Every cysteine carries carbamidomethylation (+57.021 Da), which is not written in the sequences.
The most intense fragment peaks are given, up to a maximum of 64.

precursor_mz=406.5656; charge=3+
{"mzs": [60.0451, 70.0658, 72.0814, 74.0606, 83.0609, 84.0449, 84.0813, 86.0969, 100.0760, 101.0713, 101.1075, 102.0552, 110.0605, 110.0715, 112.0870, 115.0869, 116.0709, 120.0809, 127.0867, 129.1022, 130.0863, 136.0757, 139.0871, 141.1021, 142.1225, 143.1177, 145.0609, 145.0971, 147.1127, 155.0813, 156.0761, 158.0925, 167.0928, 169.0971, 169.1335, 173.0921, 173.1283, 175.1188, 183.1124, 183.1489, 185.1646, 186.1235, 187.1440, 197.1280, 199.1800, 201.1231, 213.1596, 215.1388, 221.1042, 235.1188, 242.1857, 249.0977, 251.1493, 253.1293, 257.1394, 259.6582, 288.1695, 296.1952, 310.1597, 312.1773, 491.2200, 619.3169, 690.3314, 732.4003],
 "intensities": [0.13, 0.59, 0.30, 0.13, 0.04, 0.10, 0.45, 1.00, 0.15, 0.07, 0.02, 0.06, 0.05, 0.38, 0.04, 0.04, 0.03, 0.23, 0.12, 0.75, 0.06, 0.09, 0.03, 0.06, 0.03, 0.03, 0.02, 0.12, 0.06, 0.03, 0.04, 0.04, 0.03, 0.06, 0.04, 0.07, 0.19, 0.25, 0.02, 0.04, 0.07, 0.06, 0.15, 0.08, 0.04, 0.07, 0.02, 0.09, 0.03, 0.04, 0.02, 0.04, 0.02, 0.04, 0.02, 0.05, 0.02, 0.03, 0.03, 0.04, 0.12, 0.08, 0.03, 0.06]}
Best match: ATLTVLKSNDR, confident, 98%
Elemental formula: C51H92N16O18
Monoisotopic mass: 1216.6776 Da
Share of listed intensity explained: 40%
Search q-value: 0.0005
Order taken from the database: A1-T2, L3-V5, S8-D10
Peak assignments:
m/z 175.1188: y_1
m/z 491.2200: y_4
m/z 619.3169: y_5
m/z 310.1597: y_5++
m/z 732.4003: y_6
m/z 173.0921: b_2
m/z 158.0925: y_1-NH3
m/z 155.0813: b_2-H2O
m/z 145.0971: a_2
m/z 60.0451: imm S
m/z 72.0814: imm V
m/z 74.0606: imm T
m/z 84.0813: imm K-NH3
m/z 86.0969: imm L/I
m/z 101.1075: imm K
m/z 112.0870: imm R-NH3

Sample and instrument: Proteins were subjected to digestion with trypsin. Fragmentation used: HCD.